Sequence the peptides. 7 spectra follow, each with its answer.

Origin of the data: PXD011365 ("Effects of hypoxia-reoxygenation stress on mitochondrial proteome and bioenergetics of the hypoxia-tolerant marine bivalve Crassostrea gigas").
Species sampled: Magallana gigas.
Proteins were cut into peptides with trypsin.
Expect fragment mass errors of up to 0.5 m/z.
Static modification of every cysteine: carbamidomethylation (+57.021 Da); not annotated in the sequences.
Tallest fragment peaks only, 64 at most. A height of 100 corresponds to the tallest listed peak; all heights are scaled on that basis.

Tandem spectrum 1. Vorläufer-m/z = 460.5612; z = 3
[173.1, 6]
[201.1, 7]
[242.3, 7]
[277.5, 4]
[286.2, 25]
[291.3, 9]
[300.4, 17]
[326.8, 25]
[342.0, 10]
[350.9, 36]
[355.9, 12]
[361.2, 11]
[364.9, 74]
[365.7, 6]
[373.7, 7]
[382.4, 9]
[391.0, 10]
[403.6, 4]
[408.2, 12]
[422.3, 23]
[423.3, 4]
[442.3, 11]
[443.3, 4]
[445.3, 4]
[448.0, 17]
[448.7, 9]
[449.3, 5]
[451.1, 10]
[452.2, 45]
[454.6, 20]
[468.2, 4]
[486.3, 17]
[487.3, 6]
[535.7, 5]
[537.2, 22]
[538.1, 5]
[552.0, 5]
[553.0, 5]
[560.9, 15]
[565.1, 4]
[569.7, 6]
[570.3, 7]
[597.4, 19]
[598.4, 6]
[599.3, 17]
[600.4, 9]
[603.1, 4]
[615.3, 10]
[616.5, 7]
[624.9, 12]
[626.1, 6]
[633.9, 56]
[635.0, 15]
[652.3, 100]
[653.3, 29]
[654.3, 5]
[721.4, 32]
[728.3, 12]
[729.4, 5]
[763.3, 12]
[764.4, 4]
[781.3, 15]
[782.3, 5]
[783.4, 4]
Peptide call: IKEDLEDENFK (confidence 0.99)
Modifications: none | Mass error: +0.1 ppm | Protein match: Small ribosomal subunit protein mS35 mitochondrial conserved domain-containing protein (A0A8W8JKB5) | Protein's organism: Magallana gigas | Residues whose order the peaks leave open: E3-D4, N9-K11
Annotated peaks: 242.3 [b2], 291.3 [b5-H2O²⁺], 300.4 [b5²⁺], 326.8 [y5²⁺], 355.9 [b6-H2O²⁺], 364.9 [b6²⁺], 391.0 [y6²⁺], 408.2 [y3], 422.3 [b7²⁺], 448.0 [y7²⁺], 454.6 [prec-H2O³⁺], 468.2 [b4-H2O], 486.3 [b4], 487.3 [b4 iso1], 537.2 [y4], 538.1 [y4 iso1], 560.9 [y9-H2O²⁺], 569.7 [y9²⁺], 599.3 [b5], 600.4 [b5 iso1], 624.9 [y10-H2O²⁺], 633.9 [y10²⁺], 652.3 [y5], 653.3 [y5 iso1], 728.3 [b6], 729.4 [b6 iso1], 763.3 [y6-H2O], 764.4 [y6-H2O iso1], 781.3 [y6], 782.3 [y6 iso1]

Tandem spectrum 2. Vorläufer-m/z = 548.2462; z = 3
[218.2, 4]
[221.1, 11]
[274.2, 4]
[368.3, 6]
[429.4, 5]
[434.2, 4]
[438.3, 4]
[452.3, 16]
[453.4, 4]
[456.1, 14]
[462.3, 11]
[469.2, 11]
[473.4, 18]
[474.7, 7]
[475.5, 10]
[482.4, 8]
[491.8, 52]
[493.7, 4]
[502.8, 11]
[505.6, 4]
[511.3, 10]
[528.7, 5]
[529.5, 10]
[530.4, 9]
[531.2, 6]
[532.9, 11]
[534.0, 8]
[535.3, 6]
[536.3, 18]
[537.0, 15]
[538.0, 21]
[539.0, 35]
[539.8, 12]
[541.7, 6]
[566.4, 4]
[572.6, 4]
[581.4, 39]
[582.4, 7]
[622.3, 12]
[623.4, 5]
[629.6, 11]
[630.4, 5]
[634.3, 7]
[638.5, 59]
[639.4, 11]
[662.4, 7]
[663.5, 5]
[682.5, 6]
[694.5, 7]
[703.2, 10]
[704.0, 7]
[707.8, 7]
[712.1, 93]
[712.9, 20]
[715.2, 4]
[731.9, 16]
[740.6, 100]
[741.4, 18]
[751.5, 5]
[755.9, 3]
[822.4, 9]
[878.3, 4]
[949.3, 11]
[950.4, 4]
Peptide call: YGFNSEGHEAVYNR (confidence 0.99)
Modifications: none | Mass error: -0.3 ppm | Residues whose order the peaks leave open: S5-E6, G7-H8, A10-V11, Y12-R14
Annotated peaks: 221.1 [b2], 368.3 [b3], 434.2 [y3-H2O], 452.3 [y3], 453.4 [y3 iso1], 473.4 [y8²⁺], 482.4 [b4], 511.3 [b9²⁺], 538.0 [y9²⁺ or b10-H2O²⁺], 581.4 [y10²⁺], 622.3 [y5], 623.4 [y5 iso1], 638.5 [y11²⁺], 712.1 [y12²⁺], 740.6 [y13²⁺], 751.5 [y6]

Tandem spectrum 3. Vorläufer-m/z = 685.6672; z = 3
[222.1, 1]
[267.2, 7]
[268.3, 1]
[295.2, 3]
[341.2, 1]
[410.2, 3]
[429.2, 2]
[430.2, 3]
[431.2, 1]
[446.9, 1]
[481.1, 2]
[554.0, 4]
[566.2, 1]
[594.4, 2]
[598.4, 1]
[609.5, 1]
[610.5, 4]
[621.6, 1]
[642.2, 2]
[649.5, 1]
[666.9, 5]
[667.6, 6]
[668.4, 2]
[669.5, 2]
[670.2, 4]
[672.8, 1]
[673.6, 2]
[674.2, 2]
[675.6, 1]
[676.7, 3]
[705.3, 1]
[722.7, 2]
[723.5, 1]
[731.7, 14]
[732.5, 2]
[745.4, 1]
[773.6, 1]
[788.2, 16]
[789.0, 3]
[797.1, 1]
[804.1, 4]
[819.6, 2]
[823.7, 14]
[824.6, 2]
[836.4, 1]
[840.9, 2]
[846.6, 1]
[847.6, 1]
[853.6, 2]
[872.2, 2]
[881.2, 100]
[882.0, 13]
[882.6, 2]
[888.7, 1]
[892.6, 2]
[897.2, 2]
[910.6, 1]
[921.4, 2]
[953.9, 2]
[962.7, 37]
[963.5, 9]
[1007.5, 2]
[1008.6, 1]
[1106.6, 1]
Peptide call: MYDALELLVDFFHANEK (confidence 0.99)
Modifications: none | Mass error: -1.0 ppm | Residues whose order the peaks leave open: V9-K17
Annotated peaks: 267.2 [a2], 295.2 [b2], 410.2 [b3], 554.0 [y9²⁺], 610.5 [y10²⁺], 666.9 [y11²⁺], 731.7 [y12²⁺], 788.2 [y13²⁺], 823.7 [y14²⁺], 881.2 [y15²⁺], 962.7 [y16²⁺]

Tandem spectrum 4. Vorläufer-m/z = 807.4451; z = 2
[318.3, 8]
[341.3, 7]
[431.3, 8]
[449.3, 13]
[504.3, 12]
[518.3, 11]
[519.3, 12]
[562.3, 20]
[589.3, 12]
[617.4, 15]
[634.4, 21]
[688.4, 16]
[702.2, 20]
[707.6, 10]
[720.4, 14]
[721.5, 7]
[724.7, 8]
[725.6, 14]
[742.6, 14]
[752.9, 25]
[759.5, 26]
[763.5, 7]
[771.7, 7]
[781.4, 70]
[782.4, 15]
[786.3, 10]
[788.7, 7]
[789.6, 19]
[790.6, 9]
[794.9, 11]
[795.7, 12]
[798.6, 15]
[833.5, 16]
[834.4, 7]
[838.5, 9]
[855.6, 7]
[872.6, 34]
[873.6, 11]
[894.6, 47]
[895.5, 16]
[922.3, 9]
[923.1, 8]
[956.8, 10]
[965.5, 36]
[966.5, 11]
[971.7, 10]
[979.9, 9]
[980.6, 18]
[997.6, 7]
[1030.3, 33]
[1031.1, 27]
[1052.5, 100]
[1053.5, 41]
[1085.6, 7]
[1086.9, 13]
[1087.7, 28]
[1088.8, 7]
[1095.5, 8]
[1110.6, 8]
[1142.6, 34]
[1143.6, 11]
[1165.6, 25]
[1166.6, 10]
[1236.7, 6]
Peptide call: SLSALGNVIAALADGNK (confidence 0.99)
Modifications: none | Mass error: -1.7 ppm | Residues whose order the peaks leave open: S1-L2, S3-L5, A13-D14, G15-K17
Annotated peaks: 318.3 [y3], 341.3 [b4-H2O], 504.3 [y5], 617.4 [y6], 688.4 [y7], 707.6 [y15²⁺], 742.6 [b8], 759.5 [y8], 798.6 [prec-H2O²⁺], 838.5 [b9-NH3], 855.6 [b9], 872.6 [y9], 873.6 [y9 iso1], 971.7 [y10], 980.6 [b11-NH3], 997.6 [b11], 1085.6 [y11], 1110.6 [b12], 1142.6 [y12], 1143.6 [y12 iso1]

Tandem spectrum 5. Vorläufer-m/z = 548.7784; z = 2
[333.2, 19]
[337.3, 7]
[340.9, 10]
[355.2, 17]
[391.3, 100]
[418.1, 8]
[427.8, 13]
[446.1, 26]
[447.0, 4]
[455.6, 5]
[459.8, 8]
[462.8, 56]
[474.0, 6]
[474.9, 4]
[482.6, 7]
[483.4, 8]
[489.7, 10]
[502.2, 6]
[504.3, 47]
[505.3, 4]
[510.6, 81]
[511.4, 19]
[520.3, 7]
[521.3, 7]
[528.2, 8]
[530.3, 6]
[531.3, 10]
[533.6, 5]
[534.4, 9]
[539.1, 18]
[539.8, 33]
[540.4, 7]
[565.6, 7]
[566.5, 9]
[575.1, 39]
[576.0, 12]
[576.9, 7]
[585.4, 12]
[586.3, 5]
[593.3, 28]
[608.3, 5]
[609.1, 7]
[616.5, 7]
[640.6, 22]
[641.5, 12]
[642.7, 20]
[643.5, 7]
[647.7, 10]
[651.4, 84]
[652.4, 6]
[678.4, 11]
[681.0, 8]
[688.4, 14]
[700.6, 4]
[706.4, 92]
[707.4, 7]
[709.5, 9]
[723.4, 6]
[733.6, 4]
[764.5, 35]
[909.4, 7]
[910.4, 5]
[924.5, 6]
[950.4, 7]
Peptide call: GDCIFIPFK (confidence 0.99)
Modifications: only the fixed ones | Mass error: -0.1 ppm | Residues whose order the peaks leave open: P7-F8
Annotated peaks: 333.2 [b3], 391.3 [y3], 446.1 [b4], 447.0 [b4 iso1], 462.8 [y7²⁺], 504.3 [y4], 505.3 [y4 iso1], 520.3 [y8²⁺], 539.8 [prec-H2O²⁺], 593.3 [b5], 651.4 [y5], 652.4 [y5 iso1], 678.4 [a6], 688.4 [b6-H2O], 706.4 [b6], 707.4 [b6 iso1], 764.5 [y6], 924.5 [y7], 950.4 [b8]

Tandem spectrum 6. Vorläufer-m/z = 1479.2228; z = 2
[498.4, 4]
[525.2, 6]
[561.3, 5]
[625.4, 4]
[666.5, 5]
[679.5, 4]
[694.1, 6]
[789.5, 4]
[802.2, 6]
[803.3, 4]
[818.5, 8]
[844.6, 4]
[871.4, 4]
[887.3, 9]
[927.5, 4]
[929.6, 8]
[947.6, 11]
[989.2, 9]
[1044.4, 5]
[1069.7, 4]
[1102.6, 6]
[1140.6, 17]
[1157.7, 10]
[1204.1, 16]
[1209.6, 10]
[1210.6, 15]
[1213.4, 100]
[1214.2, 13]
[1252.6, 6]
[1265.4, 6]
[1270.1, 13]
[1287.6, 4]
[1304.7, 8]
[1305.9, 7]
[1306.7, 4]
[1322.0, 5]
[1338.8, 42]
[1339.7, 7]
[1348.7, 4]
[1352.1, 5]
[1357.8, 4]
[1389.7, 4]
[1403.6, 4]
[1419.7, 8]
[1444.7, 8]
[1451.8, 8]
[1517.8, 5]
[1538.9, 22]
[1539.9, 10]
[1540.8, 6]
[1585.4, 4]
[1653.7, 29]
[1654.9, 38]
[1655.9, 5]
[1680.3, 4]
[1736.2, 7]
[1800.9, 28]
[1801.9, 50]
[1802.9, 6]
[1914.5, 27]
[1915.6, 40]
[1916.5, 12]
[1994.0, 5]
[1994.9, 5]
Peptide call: ANFSLPEEGVLFDSIEYVEQELEATK (confidence 0.90)
Modifications: none | Mass error: +2.7 ppm | Residues whose order the peaks leave open: A1-S4, P6-V10, Y17-V18, Q20-E21, L22-K26
Annotated peaks: 561.3 [y5], 818.5 [y7], 871.4 [b8-NH3], 927.5 [b9-H2O], 929.6 [y8-H2O], 947.6 [y8], 1044.4 [b10], 1140.6 [b11-NH3], 1157.7 [b11], 1204.1 [y21-H2O²⁺], 1209.6 [y10], 1213.4 [y21²⁺], 1270.1 [y22²⁺], 1287.6 [b12-NH3], 1304.7 [b12], 1305.9 [b12 iso1], 1338.8 [y11], 1339.7 [y11 iso1], 1419.7 [b13], 1451.8 [y12], 1538.9 [y13], 1539.9 [y13 iso1], 1653.7 [y14], 1800.9 [y15], 1994.0 [b18-NH3], 1994.9 [b18-NH3 iso1]

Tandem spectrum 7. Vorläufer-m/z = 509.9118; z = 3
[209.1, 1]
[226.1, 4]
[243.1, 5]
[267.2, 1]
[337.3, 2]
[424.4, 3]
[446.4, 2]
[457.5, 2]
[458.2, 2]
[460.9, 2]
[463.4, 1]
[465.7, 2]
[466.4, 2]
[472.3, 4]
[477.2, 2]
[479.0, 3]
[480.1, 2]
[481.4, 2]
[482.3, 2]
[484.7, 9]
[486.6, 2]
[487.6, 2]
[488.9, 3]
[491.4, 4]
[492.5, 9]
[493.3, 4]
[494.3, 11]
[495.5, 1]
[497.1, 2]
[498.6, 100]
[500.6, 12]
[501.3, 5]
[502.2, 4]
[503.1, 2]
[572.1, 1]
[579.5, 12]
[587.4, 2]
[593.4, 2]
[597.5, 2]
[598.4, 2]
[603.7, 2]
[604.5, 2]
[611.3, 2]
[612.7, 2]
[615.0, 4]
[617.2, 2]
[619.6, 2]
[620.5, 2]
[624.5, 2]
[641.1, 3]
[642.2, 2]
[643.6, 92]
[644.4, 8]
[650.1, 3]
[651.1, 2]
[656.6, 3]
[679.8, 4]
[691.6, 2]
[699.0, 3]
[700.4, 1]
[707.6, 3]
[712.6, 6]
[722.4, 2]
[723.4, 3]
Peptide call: NQGAYFFIDHSTK (confidence 0.99)
Modifications: none | Mass error: -1.2 ppm | Residues whose order the peaks leave open: Y5-F6, F7-D9, H10-T12
Annotated peaks: 226.1 [b2-NH3], 243.1 [b2], 424.4 [y7²⁺], 472.3 [y4], 579.5 [y9²⁺], 615.0 [y10²⁺], 643.6 [y11²⁺], 691.6 [b12²⁺], 707.6 [y12²⁺]